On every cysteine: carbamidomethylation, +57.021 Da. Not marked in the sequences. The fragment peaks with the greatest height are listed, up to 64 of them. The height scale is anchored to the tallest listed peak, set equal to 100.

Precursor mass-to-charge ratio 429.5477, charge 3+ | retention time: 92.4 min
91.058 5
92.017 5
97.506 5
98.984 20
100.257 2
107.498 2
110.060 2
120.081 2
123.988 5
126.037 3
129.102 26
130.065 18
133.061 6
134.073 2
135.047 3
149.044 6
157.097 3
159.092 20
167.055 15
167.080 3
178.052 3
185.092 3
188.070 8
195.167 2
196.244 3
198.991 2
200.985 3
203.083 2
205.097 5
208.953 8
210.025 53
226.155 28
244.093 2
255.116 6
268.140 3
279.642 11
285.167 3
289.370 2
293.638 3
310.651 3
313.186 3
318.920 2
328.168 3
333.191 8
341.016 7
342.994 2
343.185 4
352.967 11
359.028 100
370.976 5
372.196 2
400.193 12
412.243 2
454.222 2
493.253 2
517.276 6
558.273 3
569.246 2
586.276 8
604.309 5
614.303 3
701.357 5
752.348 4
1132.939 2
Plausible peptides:
1. DQRWPSSPKW [0.99]
Modified residues: none | Elemental formula: C59H83N17O16 | Calculated mass: 1285.6204 Da | Precursor mass error: +0.7 ppm | Cleavages seen: 7 of 9 | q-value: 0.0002 | Precursor neutral mass: 1285.621 Da | Order not shown by the fragments: D1-Q2, S7-P8
Marked peaks:
159.092: Imm-W
400.193: b3
333.191: y2
586.276: b4
517.276: y4
701.357: y6
604.309: y5
205.097: y1
752.348: b6-H2O
558.273: a4
293.638: b4^2
569.246: b4-NH3
244.093: b2
372.196: a3

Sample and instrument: The study's record names Leishmania tarentolae and Trypanosoma cruzi cruzi. Enzyme: trypsin. Spectra were acquired on Q Exactive.